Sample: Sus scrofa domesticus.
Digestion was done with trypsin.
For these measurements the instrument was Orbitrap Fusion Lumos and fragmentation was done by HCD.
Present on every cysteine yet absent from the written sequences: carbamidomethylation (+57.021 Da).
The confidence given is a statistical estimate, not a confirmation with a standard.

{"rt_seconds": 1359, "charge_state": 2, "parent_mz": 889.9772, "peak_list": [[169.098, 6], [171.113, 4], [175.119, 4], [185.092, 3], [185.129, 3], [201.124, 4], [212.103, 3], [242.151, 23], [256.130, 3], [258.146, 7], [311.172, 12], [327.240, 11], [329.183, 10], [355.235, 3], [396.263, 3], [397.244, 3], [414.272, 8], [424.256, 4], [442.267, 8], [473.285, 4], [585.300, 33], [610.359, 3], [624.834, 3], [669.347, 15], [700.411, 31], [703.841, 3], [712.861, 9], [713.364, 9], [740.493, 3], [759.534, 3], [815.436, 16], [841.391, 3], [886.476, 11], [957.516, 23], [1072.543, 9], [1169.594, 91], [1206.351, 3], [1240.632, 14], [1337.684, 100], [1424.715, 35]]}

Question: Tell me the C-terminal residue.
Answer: The residue is arginine (R).

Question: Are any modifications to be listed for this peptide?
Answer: No, there is none to report.

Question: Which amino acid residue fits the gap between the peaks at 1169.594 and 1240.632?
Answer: The difference is 71.038, which corresponds to alanine (A), residue mass 71.037.

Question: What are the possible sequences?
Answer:
#1 LAGLSPAPDAADGGLAGAVR, 0.99

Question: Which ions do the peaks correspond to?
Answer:
1337.684  y15
1169.594  y13
1424.715  y16
585.300  y13^2
700.411  y8
957.516  y11
242.151  b3
815.436  y9
669.347  y15^2
1240.632  y14
327.240  a4
886.476  y10
329.183  internal-AGLS
1072.543  y12
713.364  y16^2 isotope
712.861  y16^2
414.272  a5
442.267  b5
258.146  internal-GLS
169.098  internal-PA
201.124  internal-LS
171.113  internal-GL
424.256  b5-18
473.285  y5
175.119  y1
185.129  b2
185.092  internal-SP
256.130  internal-SPA
610.359  b7
355.235  b4

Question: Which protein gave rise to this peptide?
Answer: Cytoskeleton-associated protein 4 (A0A480UGN8), residues 446 to 465.

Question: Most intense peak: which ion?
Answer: m/z 1337.684 is due to y15, that is, the last 15 residues (PAPDAADGGLAGAVR), charge 1+.

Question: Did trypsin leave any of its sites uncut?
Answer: The peptide contains none.

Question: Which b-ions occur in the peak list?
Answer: b2, b3, b4, b5 and b7.